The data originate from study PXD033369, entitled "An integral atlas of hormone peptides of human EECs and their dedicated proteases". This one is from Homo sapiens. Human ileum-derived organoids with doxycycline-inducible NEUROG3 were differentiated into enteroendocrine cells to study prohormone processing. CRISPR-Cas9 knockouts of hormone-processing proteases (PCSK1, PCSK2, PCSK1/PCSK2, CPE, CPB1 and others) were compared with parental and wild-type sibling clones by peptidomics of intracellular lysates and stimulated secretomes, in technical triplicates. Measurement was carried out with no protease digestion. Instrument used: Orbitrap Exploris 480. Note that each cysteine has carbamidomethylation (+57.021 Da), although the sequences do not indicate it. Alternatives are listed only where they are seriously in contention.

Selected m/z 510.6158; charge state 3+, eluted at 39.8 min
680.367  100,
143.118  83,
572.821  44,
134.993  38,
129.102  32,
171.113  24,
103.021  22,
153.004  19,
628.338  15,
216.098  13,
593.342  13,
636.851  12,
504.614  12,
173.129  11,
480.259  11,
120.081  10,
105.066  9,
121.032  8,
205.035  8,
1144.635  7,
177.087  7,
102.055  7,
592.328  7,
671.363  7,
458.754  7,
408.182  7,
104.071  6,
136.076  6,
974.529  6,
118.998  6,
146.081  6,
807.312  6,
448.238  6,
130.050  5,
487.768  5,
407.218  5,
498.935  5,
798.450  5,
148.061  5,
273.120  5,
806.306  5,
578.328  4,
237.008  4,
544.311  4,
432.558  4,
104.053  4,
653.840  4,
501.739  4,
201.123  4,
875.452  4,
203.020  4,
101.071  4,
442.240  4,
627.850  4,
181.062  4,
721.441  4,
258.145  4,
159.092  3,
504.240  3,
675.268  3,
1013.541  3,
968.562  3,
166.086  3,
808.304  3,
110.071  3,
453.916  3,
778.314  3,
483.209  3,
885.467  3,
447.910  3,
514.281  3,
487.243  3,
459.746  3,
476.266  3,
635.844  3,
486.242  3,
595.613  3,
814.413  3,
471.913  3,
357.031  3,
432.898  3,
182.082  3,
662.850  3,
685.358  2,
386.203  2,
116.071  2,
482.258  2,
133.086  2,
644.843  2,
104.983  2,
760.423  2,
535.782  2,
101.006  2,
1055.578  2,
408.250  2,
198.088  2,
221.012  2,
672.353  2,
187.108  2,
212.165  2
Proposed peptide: GLSQGLVDREKGLSA - 99%
Error: +3.0 ppm
Backbone bonds with an ion: 8 of 14
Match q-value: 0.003
From protein: Chromogranin-A (CHGA, P10645)
Precursor neutral mass: 1528.826 Da
Stretches of unproven order: G1-L2, D8-K11, G12-L13, S14-A15
Ions assigned: y2 at 177.087, y8 at 875.452, y9 at 974.529, y9++ at 487.768, y10++ at 544.311, y11 at 1144.635, y11++ at 572.821, y12++ at 636.851, y13++ at 680.367, y13+++ at 453.916, b2 at 171.113, b3 at 258.145, b4 at 386.203, b11++ at 592.328, y12-H2O++ at 627.850, y12-NH3++ at 628.338, y13-H2O++ at 671.363, a2 at 143.118, precursor-H2O+++ at 504.614, int. LS-CO at 173.129, int. SQ-H2O at 198.088, int. LS at 201.123, int. SQ at 216.098, int. SQG at 273.120, Imm-Q at 101.071, Imm-E at 102.055
Likely also present: DNRDSSMKLSFRA (3+), giving y4 at 480.259, y5 at 593.342, b6 at 675.268, y6 at 721.441, b7 at 806.306